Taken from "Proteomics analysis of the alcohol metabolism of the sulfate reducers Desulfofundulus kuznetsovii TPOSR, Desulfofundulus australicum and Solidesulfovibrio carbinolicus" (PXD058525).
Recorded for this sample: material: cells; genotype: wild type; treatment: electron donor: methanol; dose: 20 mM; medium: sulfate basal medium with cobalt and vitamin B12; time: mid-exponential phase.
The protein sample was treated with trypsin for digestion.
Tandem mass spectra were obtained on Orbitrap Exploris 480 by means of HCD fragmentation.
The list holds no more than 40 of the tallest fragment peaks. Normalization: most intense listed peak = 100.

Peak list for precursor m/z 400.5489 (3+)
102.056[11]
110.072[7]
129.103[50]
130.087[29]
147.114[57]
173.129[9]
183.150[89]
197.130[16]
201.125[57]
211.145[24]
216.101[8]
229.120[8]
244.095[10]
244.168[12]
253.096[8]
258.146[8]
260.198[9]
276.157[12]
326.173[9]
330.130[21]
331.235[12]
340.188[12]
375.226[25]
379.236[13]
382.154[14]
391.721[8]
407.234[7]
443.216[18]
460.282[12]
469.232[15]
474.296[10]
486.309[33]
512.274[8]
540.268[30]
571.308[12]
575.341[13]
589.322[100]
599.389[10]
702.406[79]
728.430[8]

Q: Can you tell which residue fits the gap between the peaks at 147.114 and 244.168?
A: Gap 97.054: proline (P), residue mass 97.053.

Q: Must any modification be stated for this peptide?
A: No reportable modification.

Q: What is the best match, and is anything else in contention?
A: DLNEEIGGKPK
Reliability: 99%

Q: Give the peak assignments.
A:
201.125,a2
147.114,y1
129.103,y1-H2O
486.309,y5
130.087,y1-NH3
244.168,y2
102.056,immonium E
599.389,y6
728.430,y7
229.120,b2

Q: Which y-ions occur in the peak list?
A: y1, y2, y5, y6 and y7.